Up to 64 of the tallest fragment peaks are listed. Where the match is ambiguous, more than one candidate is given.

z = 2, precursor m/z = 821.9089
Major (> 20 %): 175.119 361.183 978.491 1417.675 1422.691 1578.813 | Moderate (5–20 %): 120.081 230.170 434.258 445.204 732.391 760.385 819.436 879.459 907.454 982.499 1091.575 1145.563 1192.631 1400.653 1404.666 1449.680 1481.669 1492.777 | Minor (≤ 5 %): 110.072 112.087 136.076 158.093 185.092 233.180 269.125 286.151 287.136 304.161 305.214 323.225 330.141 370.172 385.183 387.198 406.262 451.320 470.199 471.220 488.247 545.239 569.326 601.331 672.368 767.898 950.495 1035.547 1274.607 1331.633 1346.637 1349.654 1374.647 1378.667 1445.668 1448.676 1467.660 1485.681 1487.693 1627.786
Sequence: [TMTpro]-EYYFAITM[Oxidation]ER
Estimated confidence: high, 99%
PTMs: a TMTpro tag on the N-terminus and oxidation on M8; Calculated mass: 1641.8033 Da; Mass error: -0.1 ppm; Backbone bonds with an ion: 8 of 9; Species: Homo sapiens; Precursor neutral mass: 1641.803 Da; Stretches of unproven order: none
Fragment matches: 112.087: imm(R-NH3), 120.081: imm(F), 136.076: imm(Y), 158.093: y1-NH3, 175.119: y1, 286.151: y2-H2O, 287.136: y2-NH3, 304.161: y2, 305.214: intact tag, 387.198: y3-CH4SO, 406.262: a1, 434.258: b1, 488.247: y4-CH4SO, 545.239: int. YYFA, 569.326: a2, 601.331: y5-CH4SO, 672.368: y6-CH4SO, 732.391: a3, 760.385: b3, 819.436: y7-CH4SO, 879.459: a4, 907.454: b4, 950.495: a5, 978.491: b5, 982.499: y8-CH4SO, 1091.575: b6, 1145.563: y9-CH4SO, 1192.631: b7

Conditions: Taxon: Homo sapiens. The peptides result from digestion with trypsin. Spectra from Q Exactive HF-X. Peaks come from MaxQuant's processed lists, in which most multiply charged fragments are given as 1+.